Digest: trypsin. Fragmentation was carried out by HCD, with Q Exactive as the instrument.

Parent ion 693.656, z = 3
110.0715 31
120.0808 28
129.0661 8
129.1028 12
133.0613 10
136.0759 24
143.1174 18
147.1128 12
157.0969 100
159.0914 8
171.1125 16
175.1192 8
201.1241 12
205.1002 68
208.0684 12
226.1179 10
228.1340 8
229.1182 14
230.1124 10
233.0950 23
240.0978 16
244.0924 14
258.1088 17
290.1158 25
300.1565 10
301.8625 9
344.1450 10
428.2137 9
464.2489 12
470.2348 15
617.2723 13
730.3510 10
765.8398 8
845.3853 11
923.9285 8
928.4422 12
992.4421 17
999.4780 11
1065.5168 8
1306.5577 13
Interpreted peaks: a2 (205.1002), H immonium (110.0715), F immonium (120.0808), b3 (290.1158), b2 (233.0950), int(GL-CO) (143.1174), y8 (992.4421), int(EQ) (258.1088), int(EQ-H2O) (240.0978), int(GL) (171.1125), y4 (470.2348), int(DL) (229.1182), int(NE) (244.0924), y5 (617.2723), y11 (1306.5577), int(DL-CO) (201.1241), y1-H2O (129.1028), y1 (147.1128), y7 (845.3853), y6 (730.3510), int(GLE) (300.1565), int(EQ-CO) (230.1124), int(GLEQ) (428.2137), int(IN) (228.1340), y13-NH3^2+ (765.8398), y16^2+ (923.9285)
Suggested sequence: TMGLEQINEAFDLM[+15.9949]HEGK (99%)
Modified residues: oxidation on M14
Explained intensity: 64%
Cleavages seen: 9 of 17